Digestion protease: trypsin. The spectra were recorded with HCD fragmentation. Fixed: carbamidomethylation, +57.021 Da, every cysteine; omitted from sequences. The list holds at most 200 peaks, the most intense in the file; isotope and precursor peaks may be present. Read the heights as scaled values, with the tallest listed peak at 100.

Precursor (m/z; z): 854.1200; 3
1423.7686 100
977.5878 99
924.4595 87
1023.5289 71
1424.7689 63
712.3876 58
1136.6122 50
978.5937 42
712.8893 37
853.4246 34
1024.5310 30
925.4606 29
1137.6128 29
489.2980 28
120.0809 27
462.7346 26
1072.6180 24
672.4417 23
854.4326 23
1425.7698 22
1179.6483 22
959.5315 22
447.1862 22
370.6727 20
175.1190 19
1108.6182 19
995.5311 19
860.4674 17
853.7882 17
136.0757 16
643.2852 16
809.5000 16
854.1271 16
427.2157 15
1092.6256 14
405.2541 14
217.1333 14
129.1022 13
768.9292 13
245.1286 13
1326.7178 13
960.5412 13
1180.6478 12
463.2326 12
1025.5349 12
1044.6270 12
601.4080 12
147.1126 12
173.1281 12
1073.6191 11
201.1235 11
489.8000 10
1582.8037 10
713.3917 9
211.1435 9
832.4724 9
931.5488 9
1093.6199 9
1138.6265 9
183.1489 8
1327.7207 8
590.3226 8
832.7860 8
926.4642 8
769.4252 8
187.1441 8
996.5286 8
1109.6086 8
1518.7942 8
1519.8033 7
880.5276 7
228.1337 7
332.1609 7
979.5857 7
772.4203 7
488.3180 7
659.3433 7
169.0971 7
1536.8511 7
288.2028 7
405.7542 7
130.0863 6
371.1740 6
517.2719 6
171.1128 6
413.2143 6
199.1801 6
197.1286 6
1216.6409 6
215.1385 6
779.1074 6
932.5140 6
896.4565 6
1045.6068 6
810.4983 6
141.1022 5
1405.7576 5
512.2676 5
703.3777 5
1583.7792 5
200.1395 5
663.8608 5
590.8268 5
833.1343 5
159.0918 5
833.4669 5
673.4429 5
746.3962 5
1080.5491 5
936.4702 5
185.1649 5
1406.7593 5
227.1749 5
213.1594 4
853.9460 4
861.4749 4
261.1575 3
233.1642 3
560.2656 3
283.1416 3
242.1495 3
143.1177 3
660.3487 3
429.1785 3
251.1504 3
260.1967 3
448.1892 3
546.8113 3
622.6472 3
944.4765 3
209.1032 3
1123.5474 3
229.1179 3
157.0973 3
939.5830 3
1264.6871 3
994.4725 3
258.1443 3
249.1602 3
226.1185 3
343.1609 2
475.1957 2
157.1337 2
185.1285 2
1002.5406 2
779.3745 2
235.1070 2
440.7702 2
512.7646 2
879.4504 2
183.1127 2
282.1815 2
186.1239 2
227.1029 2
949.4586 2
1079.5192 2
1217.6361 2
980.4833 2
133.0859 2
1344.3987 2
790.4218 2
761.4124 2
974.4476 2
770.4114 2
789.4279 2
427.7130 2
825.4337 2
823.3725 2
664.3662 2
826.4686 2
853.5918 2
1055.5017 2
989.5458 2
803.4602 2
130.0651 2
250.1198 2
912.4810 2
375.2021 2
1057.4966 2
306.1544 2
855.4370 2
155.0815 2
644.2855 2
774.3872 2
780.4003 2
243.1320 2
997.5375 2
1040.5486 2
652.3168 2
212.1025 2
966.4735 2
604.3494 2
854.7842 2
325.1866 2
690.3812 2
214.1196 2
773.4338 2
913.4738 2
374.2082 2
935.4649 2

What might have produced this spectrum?
(carb)-M(ox)ERPAPLAVLPFSDPAHALSLLR [very likely, 90%]

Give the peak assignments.
| m/z | ion |
|---|---|
| 120.0809 | Imm-F |
| 141.1022 | internal PA-CO |
| 143.1177 | internal AV-CO |
| 157.1337 | internal LA-CO |
| 169.0971 | internal PA |
| 171.1128 | internal AV |
| 173.1281 | internal LS-CO |
| 175.1190 | y_1 |
| 183.1127 | internal LS-H2O |
| 183.1489 | internal PL-CO |
| 185.1285 | internal LA |
| 185.1649 | internal VL-CO |
| 199.1801 | internal LL-CO |
| 201.1235 | internal LS |
| 209.1032 | internal AH |
| 211.1435 | internal PL |
| 213.1594 | internal VL |
| 217.1333 | internal PF-CO |
| 227.1749 | internal LL |
| 235.1070 | internal FS |
| 245.1286 | internal PF |
| 282.1815 | internal APL |
| 288.2028 | y_2 |
| 306.1544 | internal PAH |
| 332.1609 | internal PFS |
| 405.2541 | y_7 2+ |
| 405.7542 | y_7 2+ isotope |
| 440.7702 | y_8 2+ |
| 447.1862 | internal PFSD |
| 448.1892 | internal PFSD isotope |
| 488.3180 | y_4 |
| 489.2980 | y_9 2+ |
| 489.8000 | y_9 2+ isotope |
| 546.8113 | y_10 2+ |
| 590.3226 | y_11 2+ |
| 590.8268 | y_11 2+ isotope |
| 601.4080 | y_5 |
| 663.8608 | y_12 2+ |
| 664.3662 | y_12 2+ isotope |
| 672.4417 | y_6 |
| 673.4429 | y_6 isotope |
| 703.3777 | y_13-H2O 2+ |
| 712.3876 | y_13 2+ |
| 712.8893 | y_13 2+ isotope |
| 713.3917 | y_13 2+ 2nd isotope |
| 768.9292 | y_14 2+ |
| 769.4252 | y_14 2+ isotope |
| 790.4218 | b_7-CH4SO |
| 809.5000 | y_7 |
| 810.4983 | y_7 isotope |
| 854.1271 | prec 3+ |
| 880.5276 | y_8 |
| 977.5878 | y_9 |
| 978.5937 | y_9 isotope |
| 980.4833 | b_18 2+ |
| 1080.5491 | b_20 2+ |
| 1092.6256 | y_10 |
| 1093.6199 | y_10 isotope |
| 1179.6483 | y_11 |
| 1180.6478 | y_11 isotope |
| 1216.6409 | b_11-H2O |
| 1217.6361 | b_11-H2O isotope |
| 1326.7178 | y_12 |
| 1327.7207 | y_12 isotope |
| 1405.7576 | y_13-H2O |
| 1406.7593 | y_13-H2O isotope |
| 1423.7686 | y_13 |
| 1424.7689 | y_13 isotope |
| 1425.7698 | y_13 2nd isotope |
| 1536.8511 | y_14 |
| 1583.7792 | b_14 |